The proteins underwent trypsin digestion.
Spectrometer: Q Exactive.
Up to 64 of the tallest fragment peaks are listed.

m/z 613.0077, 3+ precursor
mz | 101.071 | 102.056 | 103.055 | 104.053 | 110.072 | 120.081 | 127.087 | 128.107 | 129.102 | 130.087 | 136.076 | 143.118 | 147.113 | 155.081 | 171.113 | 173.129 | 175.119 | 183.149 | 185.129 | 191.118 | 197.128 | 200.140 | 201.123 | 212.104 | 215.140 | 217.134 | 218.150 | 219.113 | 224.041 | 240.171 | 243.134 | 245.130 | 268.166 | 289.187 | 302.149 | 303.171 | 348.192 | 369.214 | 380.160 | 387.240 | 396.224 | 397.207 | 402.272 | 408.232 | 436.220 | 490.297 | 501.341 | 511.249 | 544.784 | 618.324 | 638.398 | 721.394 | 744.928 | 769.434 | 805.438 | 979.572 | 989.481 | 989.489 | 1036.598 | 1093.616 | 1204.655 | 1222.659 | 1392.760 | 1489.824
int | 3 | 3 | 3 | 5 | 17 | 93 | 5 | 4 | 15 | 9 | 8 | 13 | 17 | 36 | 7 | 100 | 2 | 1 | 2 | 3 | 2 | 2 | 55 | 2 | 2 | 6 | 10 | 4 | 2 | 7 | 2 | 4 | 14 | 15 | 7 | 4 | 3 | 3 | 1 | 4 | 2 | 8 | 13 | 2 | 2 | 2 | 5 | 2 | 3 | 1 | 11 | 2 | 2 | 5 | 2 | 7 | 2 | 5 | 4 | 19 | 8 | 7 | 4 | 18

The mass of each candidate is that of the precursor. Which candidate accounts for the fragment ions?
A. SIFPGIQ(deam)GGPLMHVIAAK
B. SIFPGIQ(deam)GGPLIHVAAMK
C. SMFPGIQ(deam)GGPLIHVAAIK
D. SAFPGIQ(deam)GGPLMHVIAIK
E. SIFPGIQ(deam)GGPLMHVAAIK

Candidate A, SIFPGIQ(deam)GGPLMHVIAAK.

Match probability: 0.99
Peaks accounted for: {"y1": 147.113, "y2": 218.150, "y3": 289.187, "y4": 402.272, "y5": 501.341, "y6": 638.398, "y7": 769.434, "y9": 979.572, "y9++": 490.297, "y10": 1036.598, "y11": 1093.616, "y12": 1222.659, "y14": 1392.760, "y15": 1489.824, "b2": 201.123, "b3": 348.192, "y1-H2O": 129.102, "y1-NH3": 130.087, "y2-H2O": 200.140, "a2": 173.129, "int(PG-CO)": 127.087, "int(GI-CO)": 143.118, "int(PG)": 155.081, "int(GI)": 171.113, "int(IA)": 185.129, "int(GGP)": 212.104, "int(IQ(deam)-CO)": 215.140, "int(FP-CO)": 217.134, "int(IQ(deam))": 243.134, "int(FP)": 245.130, "int(PGI)": 268.166, "int(FPG)": 302.149, "int(PGIQ(deam))": 397.207, "int(PGIQ(deam)GG)": 511.249, "imm(M)": 104.053, "imm(H)": 110.072, "imm(F)": 120.081}